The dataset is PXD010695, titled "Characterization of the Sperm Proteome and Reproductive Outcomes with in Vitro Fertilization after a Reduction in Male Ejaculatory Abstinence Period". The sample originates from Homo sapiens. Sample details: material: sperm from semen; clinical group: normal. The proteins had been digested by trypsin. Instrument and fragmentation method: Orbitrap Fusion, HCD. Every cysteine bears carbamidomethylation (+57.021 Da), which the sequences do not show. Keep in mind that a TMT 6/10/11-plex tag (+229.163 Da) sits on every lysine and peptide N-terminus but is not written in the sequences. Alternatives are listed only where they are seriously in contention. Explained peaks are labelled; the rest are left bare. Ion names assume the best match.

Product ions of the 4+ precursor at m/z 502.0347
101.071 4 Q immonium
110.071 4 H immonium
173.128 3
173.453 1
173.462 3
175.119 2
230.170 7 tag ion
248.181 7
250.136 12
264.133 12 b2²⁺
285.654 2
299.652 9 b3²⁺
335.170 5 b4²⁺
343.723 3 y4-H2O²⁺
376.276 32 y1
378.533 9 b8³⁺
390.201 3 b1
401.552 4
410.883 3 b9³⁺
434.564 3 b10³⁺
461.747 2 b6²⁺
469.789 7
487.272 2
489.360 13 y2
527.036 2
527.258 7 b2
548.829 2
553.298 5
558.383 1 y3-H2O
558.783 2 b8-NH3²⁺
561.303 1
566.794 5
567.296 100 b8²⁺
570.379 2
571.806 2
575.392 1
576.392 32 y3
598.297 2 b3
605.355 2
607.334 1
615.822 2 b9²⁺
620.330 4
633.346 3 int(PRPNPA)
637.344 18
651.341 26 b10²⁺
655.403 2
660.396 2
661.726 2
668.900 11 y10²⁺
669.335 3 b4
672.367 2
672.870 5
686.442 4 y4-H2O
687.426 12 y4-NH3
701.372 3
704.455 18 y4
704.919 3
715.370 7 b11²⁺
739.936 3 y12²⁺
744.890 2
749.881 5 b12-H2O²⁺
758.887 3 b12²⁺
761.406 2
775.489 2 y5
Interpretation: CHAAPRPNPAQSLK, probability 99%
Modifications: only the fixed ones
Formula: C81[13C]8H147N25[15N]2O23S
Calculated mass: 2004.1093 Da
Bonds covered: 11 of 13
Species: Homo sapiens
Stretches of unproven order: P5-R6, P7-N8